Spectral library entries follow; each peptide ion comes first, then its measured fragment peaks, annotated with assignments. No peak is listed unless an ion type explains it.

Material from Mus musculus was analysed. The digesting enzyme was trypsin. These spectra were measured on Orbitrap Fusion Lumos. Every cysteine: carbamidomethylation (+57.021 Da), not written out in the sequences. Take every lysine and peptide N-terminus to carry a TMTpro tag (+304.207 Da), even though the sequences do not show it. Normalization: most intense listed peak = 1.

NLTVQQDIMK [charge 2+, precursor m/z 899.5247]
305.214 0.416 tag ion
419.261 0.717 b1
451.323 1.000 y1
532.339 0.464 b2
582.366 0.520 y2
633.397 0.792 b3
695.451 0.372 y3
732.462 0.375 b4
1103.606 0.617 b7
Estimated confidence: 99%

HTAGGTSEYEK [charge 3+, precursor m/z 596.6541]
102.056 0.135 E immonium
110.071 0.135 H immonium
136.076 0.865 Y immonium
221.641 0.172 b1++
263.161 0.558 b2-H2O++
265.122 0.151 internal EY-CO
272.167 0.402 b2++
293.117 0.126 internal EY
298.679 0.169 b3-H2O++
305.215 0.271 tag ion
307.684 0.254 b3++
336.195 0.445 b4++
364.705 0.408 b5++
406.225 0.380 b6-H2O++
414.279 0.305 a1
427.729 0.209 y4-H2O++
442.278 0.711 b1
449.740 0.271 b7-H2O++
451.320 1.000 y1
458.747 0.152 b7++
543.328 0.197 b2
562.353 0.215 y2-H2O
580.364 0.849 y2
614.358 0.150 b3
671.388 0.149 b4
743.431 0.550 y3
872.474 0.132 y4
Estimated confidence: 99%

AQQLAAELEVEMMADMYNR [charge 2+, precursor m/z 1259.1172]
136.076 0.059 Y immonium
175.120 0.172 y1
272.137 0.137 y2-NH3
289.161 0.103 y2
305.217 0.078 tag ion
348.259 0.187 a1
376.254 0.426 b1
504.312 0.293 b2
566.242 0.111 y4-NH3
583.269 1.000 y4
604.377 0.136 a3
632.373 0.492 b3
681.267 0.094 y5-NH3
698.296 0.076 y5
745.456 0.346 b4
769.345 0.080 y6
816.491 0.288 b5
887.528 0.157 b6
1016.572 0.194 b7
1031.420 0.220 y8
1160.470 0.117 y9
1388.570 0.076 y11
1701.722 0.086 y14
1772.759 0.100 y15
Estimated confidence: 99%

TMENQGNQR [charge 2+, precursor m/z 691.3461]
101.072 0.249 Q immonium
158.094 0.231 y1-NH3
175.119 0.923 y1
286.154 0.237 y2-NH3
305.218 0.307 tag ion
400.196 0.269 y3-NH3
406.263 0.409 b1
474.241 0.264 y4
537.308 0.312 b2
602.303 0.312 y5
666.348 0.319 b3
699.318 0.454 y6-NH3
716.350 1.000 y6
780.390 0.299 b4
976.438 0.356 y8
1207.574 0.240 b8
Estimated confidence: 99%